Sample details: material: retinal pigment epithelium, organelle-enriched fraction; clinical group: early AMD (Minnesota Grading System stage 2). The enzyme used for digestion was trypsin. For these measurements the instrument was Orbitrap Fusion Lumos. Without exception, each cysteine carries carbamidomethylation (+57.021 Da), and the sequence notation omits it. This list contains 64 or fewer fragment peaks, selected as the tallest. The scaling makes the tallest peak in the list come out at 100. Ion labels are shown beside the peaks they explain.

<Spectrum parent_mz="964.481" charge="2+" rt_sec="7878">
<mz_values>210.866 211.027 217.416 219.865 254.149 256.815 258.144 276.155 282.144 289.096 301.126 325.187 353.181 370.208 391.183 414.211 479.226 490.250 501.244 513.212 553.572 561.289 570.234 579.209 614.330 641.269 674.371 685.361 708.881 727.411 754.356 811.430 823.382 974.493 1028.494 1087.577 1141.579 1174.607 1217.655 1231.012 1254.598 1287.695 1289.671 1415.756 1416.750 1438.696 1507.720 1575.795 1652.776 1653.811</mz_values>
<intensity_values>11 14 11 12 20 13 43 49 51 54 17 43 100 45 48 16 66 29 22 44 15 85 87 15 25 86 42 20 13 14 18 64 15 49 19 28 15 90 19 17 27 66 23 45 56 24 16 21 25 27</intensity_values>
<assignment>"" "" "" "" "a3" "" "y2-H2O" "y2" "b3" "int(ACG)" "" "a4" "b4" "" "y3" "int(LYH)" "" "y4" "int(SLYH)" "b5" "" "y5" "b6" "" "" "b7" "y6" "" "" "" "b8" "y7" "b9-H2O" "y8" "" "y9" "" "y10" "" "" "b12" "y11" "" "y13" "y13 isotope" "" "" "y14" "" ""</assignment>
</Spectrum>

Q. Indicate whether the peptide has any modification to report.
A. Yes. Mods: cyclisation to pyroglutamate on the N-terminus.

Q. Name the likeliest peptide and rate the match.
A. [Gln->pyro-Glu]-QGLACGALSLYHIAVDEK [firm]

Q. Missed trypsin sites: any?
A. The peptide contains none.

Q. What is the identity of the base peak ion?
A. The peak at m/z 353.181 belongs to b4, i.e. the first 4 residues (QGLA), charge 1+.

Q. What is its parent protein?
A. WD repeat-containing protein 81 (WDR81, Q562E7), residues 277 to 294.

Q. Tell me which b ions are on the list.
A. b3, b4, b5, b6, b7, b8 and b12.